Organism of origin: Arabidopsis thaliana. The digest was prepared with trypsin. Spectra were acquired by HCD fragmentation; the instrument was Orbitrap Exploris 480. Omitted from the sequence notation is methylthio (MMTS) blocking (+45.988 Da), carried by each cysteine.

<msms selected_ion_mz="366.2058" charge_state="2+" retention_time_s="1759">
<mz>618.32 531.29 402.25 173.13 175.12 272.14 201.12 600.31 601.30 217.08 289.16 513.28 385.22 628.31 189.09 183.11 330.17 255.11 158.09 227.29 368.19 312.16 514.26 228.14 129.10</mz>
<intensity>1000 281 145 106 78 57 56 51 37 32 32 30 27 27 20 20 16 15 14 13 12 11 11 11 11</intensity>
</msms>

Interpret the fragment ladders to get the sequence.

The precursor, m/z 366.2058 with charge state 2+, has neutral mass 730.397 Da.

y ions, from the C-terminus, starting at water plus a proton (19.018):
y1 175.12: +156.10 = R
y? 289.16: +114.04 = a gap consistent with N, or G + G
y? 402.25: +113.09 = L/I
y? 531.29: +129.04 = E
y? 618.32: +87.03 = S
From the last y ion to the whole peptide (MH+): 113.08 = L/I

b series read N-terminus first; origin at a proton (1.007):
b2 201.12: +200.11 = perhaps L/I + S, or T + V (order unknown)
b3 330.17: +129.05 = E

Partial sequence: LSEL[gap 114.04]R. Read L as L or I.

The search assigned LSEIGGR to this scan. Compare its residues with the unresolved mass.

114.04 = GG (calculated 114.043)
Its calculated mass is 730.397 Da, and the precursor gives 730.397.

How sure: high
Fragment assignments: y1-NH3 (158.09) | a2 (173.13) | y1 (175.12) | b2-H2O (183.11) | SE-CO internal (189.09) | b2 (201.12) | SE internal (217.08) | IGG internal (228.14) | y3-NH3 (272.14) | y3 (289.16) | b3-H2O (312.16) | b3 (330.17) | y4-NH3 (385.22) | y4 (402.25) | y5-H2O (513.28) | y5-NH3 (514.26) | y5 (531.29) | y6-H2O (600.31) | y6-NH3 (601.30) | y6 (618.32)